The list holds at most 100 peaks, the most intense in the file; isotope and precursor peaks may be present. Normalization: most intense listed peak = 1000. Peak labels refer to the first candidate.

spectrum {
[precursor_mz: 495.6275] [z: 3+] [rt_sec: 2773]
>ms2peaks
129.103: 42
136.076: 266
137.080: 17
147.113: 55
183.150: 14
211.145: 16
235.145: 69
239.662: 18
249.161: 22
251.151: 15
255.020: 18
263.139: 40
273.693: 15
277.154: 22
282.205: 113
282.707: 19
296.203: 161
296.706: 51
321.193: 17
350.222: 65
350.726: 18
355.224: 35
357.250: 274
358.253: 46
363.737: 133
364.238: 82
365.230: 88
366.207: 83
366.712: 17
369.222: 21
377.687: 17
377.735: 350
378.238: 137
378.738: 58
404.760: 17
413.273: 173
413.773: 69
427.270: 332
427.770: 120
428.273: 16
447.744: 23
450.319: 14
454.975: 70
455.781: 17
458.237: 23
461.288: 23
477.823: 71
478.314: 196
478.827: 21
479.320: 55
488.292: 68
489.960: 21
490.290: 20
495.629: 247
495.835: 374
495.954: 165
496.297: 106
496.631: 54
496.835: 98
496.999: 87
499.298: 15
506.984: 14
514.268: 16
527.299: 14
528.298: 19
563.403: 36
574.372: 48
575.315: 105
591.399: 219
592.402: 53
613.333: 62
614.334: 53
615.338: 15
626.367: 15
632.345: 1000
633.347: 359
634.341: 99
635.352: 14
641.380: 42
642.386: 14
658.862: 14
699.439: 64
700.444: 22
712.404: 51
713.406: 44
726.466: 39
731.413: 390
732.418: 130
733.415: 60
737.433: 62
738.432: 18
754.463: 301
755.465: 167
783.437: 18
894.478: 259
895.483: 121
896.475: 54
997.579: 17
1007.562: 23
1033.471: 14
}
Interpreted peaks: 147.113 [y1+], 357.250 [y3+], 488.292 [y4+], 632.345 [y6+], 731.413 [y7+], 366.207 [y7++], 894.478 [y8+], 447.744 [y8++], 1007.562 [y9+], 365.230 [b3+], 478.314 [b4+], 239.662 [b4++], 591.399 [b5+], 296.203 [b5++], 754.463 [b6+], 377.735 [b6++], 427.270 [b7++], 455.781 [b8++], 997.579 [b9+], 499.298 [b9++], 129.103 [y1-H2O+], 211.145 [b2-NH3+], 461.288 [b4-NH3+], 574.372 [b5-NH3+], 737.433 [b6-NH3+], 369.222 [b6-NH3++], 450.319 [a4+], 563.403 [a5+], 726.466 [a6+], 495.629 [p+++], 235.145 [int YV-CO], 249.161 [int LY-CO], 251.151 [int HI], 263.139 [int YV], 277.154 [int LY], 350.222 [int VHI], 364.238 [int HIL], 527.299 [int HILY], 136.076 [immonium Y], 137.080 [immonium Y isotope], 296.706 [b5++ isotope], 358.253 [y3+ isotope], 366.712 [y7++ isotope], 378.238 [b6++ isotope], 378.738 [b6++ 2nd isotope], 427.770 [b7++ isotope], 428.273 [b7++ 2nd isotope], 479.320 [b4+ isotope], 592.402 [b5+ isotope], 633.347 [y6+ isotope], 732.418 [y7+ isotope], 733.415 [y7+ 2nd isotope], 738.432 [b6-NH3+ isotope], 755.465 [b6+ isotope], 895.483 [y8+ isotope]
Putative peptide: KVHILYVGSMPLK [very strong, 99%]
Modifications: none | Intensity explained: 72% | Bond coverage: 9 of 12 | Source protein: Exosome complex component CSL4 (EXOSC1, Q9Y3B2) | Position in protein: 84-96 | Species: Homo sapiens | Observed mass: 1483.861 Da | Residues the ladder does not order: K1-H3, P11-L12

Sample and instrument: Material from Homo sapiens was analysed. Fragmentation used: HCD.